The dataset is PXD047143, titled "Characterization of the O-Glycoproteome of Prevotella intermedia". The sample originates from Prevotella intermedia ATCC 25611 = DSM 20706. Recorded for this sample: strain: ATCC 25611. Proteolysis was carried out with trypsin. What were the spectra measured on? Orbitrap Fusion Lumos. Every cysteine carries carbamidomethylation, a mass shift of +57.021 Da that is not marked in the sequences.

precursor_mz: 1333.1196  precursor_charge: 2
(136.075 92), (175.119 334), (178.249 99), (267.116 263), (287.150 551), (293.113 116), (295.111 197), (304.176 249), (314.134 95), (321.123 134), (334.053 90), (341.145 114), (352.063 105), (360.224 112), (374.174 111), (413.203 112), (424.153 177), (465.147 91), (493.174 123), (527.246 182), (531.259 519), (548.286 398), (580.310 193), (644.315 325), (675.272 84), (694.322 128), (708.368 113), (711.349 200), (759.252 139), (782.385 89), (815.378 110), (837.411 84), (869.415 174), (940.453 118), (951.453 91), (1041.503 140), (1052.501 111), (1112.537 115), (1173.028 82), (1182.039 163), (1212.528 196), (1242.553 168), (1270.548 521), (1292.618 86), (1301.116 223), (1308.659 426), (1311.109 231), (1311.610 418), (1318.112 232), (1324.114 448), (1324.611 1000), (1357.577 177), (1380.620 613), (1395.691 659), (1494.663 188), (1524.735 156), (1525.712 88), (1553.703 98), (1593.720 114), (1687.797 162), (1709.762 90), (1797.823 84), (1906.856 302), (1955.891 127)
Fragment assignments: y1 +R at 175.119; y4 +PLM[+31.9898] at 548.286; y5 +Y at 711.349; y6 +A at 782.385; y7 +S at 869.415; y8 +A at 940.453; y9 +T at 1041.503; y10 +A at 1112.537; y12 +PV at 1308.659; y13 +S at 1395.691; y14 +E at 1524.735; y15 +Y at 1687.797; b2 +FR at 304.176; b5 +PNE at 644.315; b7 +GN at 815.378; b10 +YYE at 1270.548; b11 +S at 1357.577; b13 +PV at 1553.703; y2-NH3 at 321.123; y4-NH3 at 531.259; y5-NH3 at 694.322; y21-NH3^2 at 1173.028; b2-NH3 at 287.150; a10 at 1242.553; a13 at 1525.712; prec-H2O^2 at 1324.114; prec-NH3^2 at 1324.611; YE internal at 293.113; ESP internal at 314.134; PNE internal at 341.145; PLM[+31.9898] internal at 374.174; ESPV internal at 413.203; PNEGNY internal at 675.272; immonium Y at 136.075
ID: FRPNEGNYYESPVATASAYPLM[+31.9898]R, very likely
Modifications: dioxidation on M22
Chemical formula: C118H173N31O38S
Calculated mass: 2664.2279 Da
Mass error: -1.2 ppm
Intensity explained: 61%
Cleavages seen: 15 of 22
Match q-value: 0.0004
Precursor neutral mass: 2664.225 Da
Residues the ladder does not order: F1-R2, P3-E5, G6-N7, P12-V13, P20-M22